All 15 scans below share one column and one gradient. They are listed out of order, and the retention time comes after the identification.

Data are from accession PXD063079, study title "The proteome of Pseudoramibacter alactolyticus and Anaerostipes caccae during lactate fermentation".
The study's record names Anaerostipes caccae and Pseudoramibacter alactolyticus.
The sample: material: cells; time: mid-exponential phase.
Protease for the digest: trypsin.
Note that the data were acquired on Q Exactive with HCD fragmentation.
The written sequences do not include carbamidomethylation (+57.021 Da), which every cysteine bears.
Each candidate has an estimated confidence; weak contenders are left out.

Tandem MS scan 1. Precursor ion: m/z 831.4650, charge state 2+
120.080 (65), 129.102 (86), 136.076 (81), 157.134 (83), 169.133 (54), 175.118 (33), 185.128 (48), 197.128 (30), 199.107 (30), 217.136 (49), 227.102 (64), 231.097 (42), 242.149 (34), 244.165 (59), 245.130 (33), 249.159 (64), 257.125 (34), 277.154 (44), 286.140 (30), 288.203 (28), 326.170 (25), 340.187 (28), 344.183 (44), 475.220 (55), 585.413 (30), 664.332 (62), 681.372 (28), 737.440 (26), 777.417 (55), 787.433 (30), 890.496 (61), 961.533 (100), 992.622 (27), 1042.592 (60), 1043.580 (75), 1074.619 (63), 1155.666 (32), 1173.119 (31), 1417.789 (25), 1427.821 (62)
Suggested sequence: LMTEIIALISGEFPK (0.99)
Explained peaks:
y9 961.533
y1-H2O 129.102
F immonium 120.080
y10 1074.619
y6 664.332
y8 890.496
y2 244.165
y7 777.417
b4 475.220
a2 217.136
internal TEI 344.183
b2 245.130
internal TEI-H2O 326.170
y13 1417.789
tR = 76.2 min

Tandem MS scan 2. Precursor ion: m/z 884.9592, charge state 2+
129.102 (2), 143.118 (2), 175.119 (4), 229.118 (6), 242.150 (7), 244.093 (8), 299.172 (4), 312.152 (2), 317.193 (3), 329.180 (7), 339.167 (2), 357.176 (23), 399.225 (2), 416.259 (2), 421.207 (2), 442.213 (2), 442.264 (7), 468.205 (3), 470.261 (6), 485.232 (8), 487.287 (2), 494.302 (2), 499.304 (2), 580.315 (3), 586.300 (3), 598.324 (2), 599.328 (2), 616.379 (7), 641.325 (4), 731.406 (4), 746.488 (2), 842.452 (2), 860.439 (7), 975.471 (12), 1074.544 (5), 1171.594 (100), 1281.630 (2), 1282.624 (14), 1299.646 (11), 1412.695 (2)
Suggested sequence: IDAGLQPVDEDTVVAAR (0.99)
Explained peaks:
y11 1171.594
b4 357.176
y12-NH3 1282.624
y9 975.471
y12 1299.646
internal DAG 244.093
a5 442.264
y6 616.379
y8 860.439
a4 329.180
internal LQ 242.150
b2 229.118
b5 470.261
y10 1074.544
y12-H2O(2+) 641.325
y7 731.406
internal GLQ 299.172
y1 175.119
y3 317.193
y11(2+) 586.300
b6-H2O 580.315
y12-H2O 1281.630
b6 598.324
b4-H2O 339.167
y4 416.259
tR = 32.5 min

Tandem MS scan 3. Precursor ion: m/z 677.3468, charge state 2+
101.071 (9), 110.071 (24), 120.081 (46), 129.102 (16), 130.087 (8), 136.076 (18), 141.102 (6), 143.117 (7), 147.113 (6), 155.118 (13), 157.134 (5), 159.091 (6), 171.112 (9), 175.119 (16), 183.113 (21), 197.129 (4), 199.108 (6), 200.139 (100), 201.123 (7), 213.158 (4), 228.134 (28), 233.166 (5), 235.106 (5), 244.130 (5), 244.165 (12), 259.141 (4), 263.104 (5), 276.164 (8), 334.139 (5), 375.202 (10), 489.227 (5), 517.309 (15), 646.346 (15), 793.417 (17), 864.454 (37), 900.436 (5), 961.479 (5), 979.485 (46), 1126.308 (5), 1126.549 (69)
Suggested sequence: NLFDAFEQITR (0.99)
Explained peaks:
a2 200.139
y9 1126.549
F immonium 120.081
y8 979.485
y7 864.454
b2 228.134
y6 793.417
y1 175.119
y4 517.309
y5 646.346
b3 375.202
Q immonium 101.071
y2 276.164
internal FD-CO 235.106
internal FD 263.104
internal FDA 334.139
y8-H2O 961.479
y2-NH3 259.141
tR = 57.1 min

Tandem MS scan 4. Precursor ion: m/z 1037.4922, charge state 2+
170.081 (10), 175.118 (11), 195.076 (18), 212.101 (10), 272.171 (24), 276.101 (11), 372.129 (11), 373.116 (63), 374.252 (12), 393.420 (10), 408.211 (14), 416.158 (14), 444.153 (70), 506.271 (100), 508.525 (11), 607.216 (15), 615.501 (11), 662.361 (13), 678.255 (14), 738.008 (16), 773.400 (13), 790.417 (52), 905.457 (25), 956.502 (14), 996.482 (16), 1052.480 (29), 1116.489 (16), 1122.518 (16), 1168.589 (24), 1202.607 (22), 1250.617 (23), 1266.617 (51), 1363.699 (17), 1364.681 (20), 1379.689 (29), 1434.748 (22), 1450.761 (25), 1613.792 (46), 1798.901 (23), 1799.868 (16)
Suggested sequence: QM(+15.99)NAYALTLM(+15.99)DQGVPFSR (0.99)
Explained peaks:
y4 506.271
b4-NH3 444.153
b3-NH3 373.116
y7 790.417
y11 1266.617
y14 1613.792
y9 1052.480
y12 1379.689
y8 905.457
y16 1798.901
y11-CH4SO 1202.607
b5-NH3 607.216
b6-NH3 678.255
y6 662.361
y7-NH3 773.400
y1 175.118
b2 276.101
b3-H2O 372.129
b2-CH4SO 212.101
tR = 49.9 min

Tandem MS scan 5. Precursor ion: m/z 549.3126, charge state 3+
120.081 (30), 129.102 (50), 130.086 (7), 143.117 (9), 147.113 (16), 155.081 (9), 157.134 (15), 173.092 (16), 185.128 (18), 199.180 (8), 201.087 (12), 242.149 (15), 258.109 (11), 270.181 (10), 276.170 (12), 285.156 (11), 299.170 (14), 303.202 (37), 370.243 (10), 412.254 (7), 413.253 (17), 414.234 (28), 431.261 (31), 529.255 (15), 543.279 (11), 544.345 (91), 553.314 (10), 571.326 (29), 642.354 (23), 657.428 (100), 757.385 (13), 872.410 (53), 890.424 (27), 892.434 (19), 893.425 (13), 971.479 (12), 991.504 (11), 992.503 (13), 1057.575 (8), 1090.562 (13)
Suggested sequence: EAFKLADDVLLQGVK (0.99)
Explained peaks:
y6 657.428
y5 544.345
b8-H2O 872.410
y1-H2O 129.102
y3 303.202
y4 431.261
F immonium 120.081
b5-H2O 571.326
y4-NH3 414.234
b8 890.424
b6-H2O 642.354
internal LA 185.128
y4-H2O 413.253
a2 173.092
y1 147.113
internal LQ 242.149
internal LA-CO 157.134
internal LQG 299.170
b7-H2O 757.385
b2 201.087
b9-H2O 971.479
internal FK 276.170
b10-NH3(2+) 543.279
internal QGV 285.156
y7-NH3(2+) 370.243
internal LLQG 412.254
y1-NH3 130.086
tR = 45.3 min

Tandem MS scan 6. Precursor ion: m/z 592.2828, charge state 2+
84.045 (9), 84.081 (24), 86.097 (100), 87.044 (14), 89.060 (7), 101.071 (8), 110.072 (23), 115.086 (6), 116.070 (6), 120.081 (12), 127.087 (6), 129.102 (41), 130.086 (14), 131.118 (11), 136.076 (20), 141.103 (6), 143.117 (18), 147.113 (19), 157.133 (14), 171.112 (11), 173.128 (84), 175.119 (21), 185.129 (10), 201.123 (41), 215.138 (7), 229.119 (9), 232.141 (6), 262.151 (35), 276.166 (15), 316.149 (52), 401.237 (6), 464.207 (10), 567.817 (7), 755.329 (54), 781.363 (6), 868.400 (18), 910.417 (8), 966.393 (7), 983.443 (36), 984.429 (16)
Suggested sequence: SLDIYQSDSR (0.99)
Explained peaks:
L/I immonium 86.097
a2 173.128
y6 755.329
b3 316.149
b2 201.123
y8 983.443
y2 262.151
y1 175.119
Y immonium 136.076
y7 868.400
y4 464.207
Q-NH3 immonium 84.045
internal LD 229.119
Q immonium 101.071
tR = 21.2 min

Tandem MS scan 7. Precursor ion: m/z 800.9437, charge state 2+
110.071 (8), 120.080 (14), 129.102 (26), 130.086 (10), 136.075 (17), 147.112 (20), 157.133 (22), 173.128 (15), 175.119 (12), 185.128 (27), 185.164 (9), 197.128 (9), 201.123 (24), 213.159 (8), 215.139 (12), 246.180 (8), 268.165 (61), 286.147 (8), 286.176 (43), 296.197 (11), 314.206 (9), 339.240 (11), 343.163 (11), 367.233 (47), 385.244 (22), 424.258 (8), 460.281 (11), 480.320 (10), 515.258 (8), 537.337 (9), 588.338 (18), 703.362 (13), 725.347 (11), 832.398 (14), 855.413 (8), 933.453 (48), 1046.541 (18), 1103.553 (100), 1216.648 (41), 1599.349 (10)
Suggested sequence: ALTVLGLTEDQVDVK (0.99)
Explained peaks:
y10 1103.553
b3-H2O 268.165
y8 933.453
b4-H2O 367.233
b3 286.176
y11 1216.648
b2 185.128
y1-H2O 129.102
internal TV 201.123
a2 157.133
b4 385.244
y1 147.112
y9 1046.541
y5 588.338
internal TV-CO 173.128
y7 832.398
y6 703.362
internal LT 215.139
internal DQV 343.163
y4 460.281
internal LTV-H2O 296.197
y1-NH3 130.086
b5-H2O 480.320
internal LTV 314.206
b6-H2O 537.337
internal VL-CO 185.164
internal LT-H2O 197.128
y9-NH3(2+) 515.258
y2 246.180
internal VL 213.159
tR = 45.2 min

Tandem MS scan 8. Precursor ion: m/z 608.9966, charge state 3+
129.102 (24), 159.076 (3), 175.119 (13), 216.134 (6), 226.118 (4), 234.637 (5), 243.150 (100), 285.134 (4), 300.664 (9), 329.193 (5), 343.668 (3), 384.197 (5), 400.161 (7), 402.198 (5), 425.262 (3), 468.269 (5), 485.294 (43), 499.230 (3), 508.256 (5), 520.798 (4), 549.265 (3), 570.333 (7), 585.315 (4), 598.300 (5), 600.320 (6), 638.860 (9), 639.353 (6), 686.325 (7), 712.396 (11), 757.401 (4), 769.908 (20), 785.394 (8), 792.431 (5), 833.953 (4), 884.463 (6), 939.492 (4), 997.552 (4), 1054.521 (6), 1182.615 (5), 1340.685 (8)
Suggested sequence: ASKDFHVVILDDPGRR (0.99)
Explained peaks:
y4(2+) 243.150
y4 485.294
y13(2+) 769.908
y1 175.119
y12(2+) 712.396
y5(2+) 300.664
y11(2+) 638.860
b7 785.394
b12 1340.685
b6 686.325
y10(2+) 570.333
internal DFH 400.161
internal SK 216.134
y5 600.320
b8 884.463
b4 402.198
b7-H2O(2+) 384.197
y4-NH3(2+) 234.637
y4-NH3 468.269
y14(2+) 833.953
y9(2+) 520.798
a7 757.401
internal FH 285.134
y15(3+) 585.315
b9 997.552
internal DFHV 499.230
b5 549.265
b6(2+) 343.668
b2 159.076
tR = 24.7 min

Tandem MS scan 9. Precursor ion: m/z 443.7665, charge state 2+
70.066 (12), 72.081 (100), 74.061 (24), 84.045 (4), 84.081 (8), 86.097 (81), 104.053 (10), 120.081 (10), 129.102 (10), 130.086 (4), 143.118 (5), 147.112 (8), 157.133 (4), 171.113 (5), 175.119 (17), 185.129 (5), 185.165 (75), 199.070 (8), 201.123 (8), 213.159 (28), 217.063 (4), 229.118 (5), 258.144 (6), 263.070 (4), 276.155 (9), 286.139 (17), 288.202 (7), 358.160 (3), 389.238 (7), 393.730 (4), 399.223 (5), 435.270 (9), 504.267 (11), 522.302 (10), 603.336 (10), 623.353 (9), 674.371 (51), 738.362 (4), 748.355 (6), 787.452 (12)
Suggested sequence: VLAVDLEK (0.99)
Explained peaks:
V immonium 72.081
L/I immonium 86.097
a2 185.165
y6 674.371
b2 213.159
internal AVD 286.139
y7 787.452
y4 504.267
y1-H2O 129.102
y5 603.336
y2 276.155
internal DL-CO 201.123
y1 147.112
K-NH3 immonium 84.081
y3 389.238
y2-H2O 258.144
internal AV 171.113
internal LAVD 399.223
internal AV-CO 143.118
internal LA 185.129
internal DL 229.118
E-H2O immonium 84.045
internal LA-CO 157.133
y1-NH3 130.086
internal DLE 358.160
tR = 24.4 min

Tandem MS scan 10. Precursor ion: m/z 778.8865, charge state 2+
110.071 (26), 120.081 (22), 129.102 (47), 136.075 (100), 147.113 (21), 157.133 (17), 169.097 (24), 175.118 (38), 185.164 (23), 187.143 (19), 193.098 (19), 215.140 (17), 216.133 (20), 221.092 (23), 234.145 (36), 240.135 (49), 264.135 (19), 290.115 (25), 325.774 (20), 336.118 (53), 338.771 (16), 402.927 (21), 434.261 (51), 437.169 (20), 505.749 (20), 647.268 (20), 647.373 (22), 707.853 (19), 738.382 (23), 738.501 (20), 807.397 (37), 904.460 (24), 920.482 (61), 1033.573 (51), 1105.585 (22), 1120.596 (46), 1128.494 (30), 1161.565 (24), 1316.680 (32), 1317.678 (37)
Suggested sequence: YGDTSLLCNVTVSK (0.99)
Explained peaks:
Y immonium 136.075
y8 920.482
b3 336.118
y9 1033.573
y4 434.261
y1-H2O 129.102
y10 1120.596
y7 807.397
y2 234.145
b2 221.092
y6 647.373
y1 147.113
y2-H2O 216.133
b4 437.169
a2 193.098
tR = 33.7 min

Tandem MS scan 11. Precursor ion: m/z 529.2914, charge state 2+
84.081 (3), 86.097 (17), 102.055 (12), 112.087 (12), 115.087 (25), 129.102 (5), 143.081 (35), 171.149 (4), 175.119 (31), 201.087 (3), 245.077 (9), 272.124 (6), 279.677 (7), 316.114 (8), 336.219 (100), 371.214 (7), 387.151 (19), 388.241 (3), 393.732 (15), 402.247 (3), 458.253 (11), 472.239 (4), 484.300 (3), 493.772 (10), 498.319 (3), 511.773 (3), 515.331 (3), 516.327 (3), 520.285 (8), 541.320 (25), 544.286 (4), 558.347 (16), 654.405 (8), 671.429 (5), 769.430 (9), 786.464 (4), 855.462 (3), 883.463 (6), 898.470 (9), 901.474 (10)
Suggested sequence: AAEDIGLGRR (0.99)
Explained peaks:
y6(2+) 336.219
b2 143.081
y1 175.119
a2 115.087
y5-NH3 541.320
b4 387.151
L/I immonium 86.097
y5 558.347
y7(2+) 393.732
R-NH3 immonium 112.087
E immonium 102.055
y8(2+) 458.253
y9(2+) 493.772
y7-NH3 769.430
internal ED 245.077
y8-NH3 898.470
y6-NH3 654.405
internal AED 316.114
precursor-H2O(2+) 520.285
y3-NH3 371.214
y5(2+) 279.677
b3 272.124
b9 883.463
y6 671.429
y7 786.464
y4-NH3 484.300
internal AE 201.087
y3 388.241
a9 855.462
tR = 17.0 min

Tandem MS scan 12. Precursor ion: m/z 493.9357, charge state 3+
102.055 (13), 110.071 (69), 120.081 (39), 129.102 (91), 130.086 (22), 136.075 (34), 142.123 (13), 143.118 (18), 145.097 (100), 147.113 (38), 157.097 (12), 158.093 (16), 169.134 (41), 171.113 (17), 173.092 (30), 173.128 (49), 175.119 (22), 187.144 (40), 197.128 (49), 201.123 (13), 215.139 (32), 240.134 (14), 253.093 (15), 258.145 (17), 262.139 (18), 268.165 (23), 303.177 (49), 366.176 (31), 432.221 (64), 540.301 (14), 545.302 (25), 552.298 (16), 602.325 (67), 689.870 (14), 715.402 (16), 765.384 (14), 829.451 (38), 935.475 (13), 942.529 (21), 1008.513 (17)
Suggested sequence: TALDHLNLGLEAGR (0.99)
Explained peaks:
a2 145.097
H immonium 110.071
y6 602.325
y4 432.221
y3 303.177
y8 829.451
internal LDH 366.176
b2 173.092
y5 545.302
b3-H2O 268.165
y1 175.119
y9 942.529
internal LG-CO 143.118
internal LG 171.113
y7 715.402
y1-NH3 158.093
internal DH 253.093
y10(2+) 540.301
y13(2+) 689.870
b7 765.384
E immonium 102.055
tR = 34.9 min

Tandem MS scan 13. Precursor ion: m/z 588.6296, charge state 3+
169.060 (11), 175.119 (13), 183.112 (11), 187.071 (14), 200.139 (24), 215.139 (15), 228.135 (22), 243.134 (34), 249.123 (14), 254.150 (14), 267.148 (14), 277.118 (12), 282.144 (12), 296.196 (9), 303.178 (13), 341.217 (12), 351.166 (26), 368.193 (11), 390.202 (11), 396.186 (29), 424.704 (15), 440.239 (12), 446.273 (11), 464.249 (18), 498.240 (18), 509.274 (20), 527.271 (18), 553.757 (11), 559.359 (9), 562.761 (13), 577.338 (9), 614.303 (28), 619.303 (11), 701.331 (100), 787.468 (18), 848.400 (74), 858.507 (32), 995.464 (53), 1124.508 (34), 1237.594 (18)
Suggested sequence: EGLNILEFFSSSHGAR (0.99)
Explained peaks:
y7 701.331
y8 848.400
y9 995.464
internal LE 243.134
y10 1124.508
b4-H2O 396.186
y6 614.303
y7(2+) 351.166
internal LN-CO 200.139
internal LN 228.135
b5-H2O 509.274
y5 527.271
y9(2+) 498.240
b11 1237.594
y8(2+) 424.704
internal LE-CO 215.139
b2 187.071
internal EF-CO 249.123
y1 175.119
y10(2+) 562.761
y3 303.178
b3-H2O 282.144
internal EF 277.118
y4 440.239
internal LNI 341.217
y11(2+) 619.303
y10-H2O(2+) 553.757
internal LEF 390.202
b2-H2O 169.060
tR = 57.1 min

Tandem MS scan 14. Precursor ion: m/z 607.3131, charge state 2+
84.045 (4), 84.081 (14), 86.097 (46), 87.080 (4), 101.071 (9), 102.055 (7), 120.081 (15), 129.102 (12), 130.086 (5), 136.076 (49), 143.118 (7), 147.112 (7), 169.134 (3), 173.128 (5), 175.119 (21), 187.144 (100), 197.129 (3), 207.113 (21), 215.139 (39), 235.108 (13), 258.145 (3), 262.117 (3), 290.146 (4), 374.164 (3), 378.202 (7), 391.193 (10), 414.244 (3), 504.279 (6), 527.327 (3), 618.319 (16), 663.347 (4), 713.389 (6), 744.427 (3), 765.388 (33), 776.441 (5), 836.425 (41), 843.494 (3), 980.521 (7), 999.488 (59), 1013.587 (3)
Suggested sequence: TLYAFNITDR (0.99)
Explained peaks:
a2 187.144
y8 999.488
Y immonium 136.076
L/I immonium 86.097
y7 836.425
b2 215.139
y6 765.388
y1 175.119
internal YA-CO 207.113
y5 618.319
F immonium 120.081
internal YA 235.108
y3 391.193
b3 378.202
y4 504.279
y2 290.146
b2-H2O 197.129
internal FN 262.117
y3-NH3 374.164
tR = 36.2 min

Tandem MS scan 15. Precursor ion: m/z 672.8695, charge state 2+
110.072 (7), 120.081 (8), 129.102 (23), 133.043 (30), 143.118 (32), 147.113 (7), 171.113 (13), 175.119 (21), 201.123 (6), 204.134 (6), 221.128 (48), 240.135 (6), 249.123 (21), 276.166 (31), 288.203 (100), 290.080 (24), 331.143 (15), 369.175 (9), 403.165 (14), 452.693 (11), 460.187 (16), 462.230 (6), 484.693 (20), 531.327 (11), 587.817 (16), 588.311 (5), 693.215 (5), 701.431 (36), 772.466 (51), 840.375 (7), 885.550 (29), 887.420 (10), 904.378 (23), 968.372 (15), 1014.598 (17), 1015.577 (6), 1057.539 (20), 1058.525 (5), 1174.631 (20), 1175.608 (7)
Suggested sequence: AVCELAGIKDIR (0.99)
Explained peaks:
y2 288.203
y7 772.466
y6 701.431
a2 143.118
C(cam) immonium 133.043
y8 885.550
internal CE 290.080
y1 175.119
y10 1174.631
b10 1057.539
y9 1014.598
y10(2+) 587.817
b4 460.187
b3 331.143
internal CEL 403.165
b2 171.113
y4 531.327
tR = 27.5 min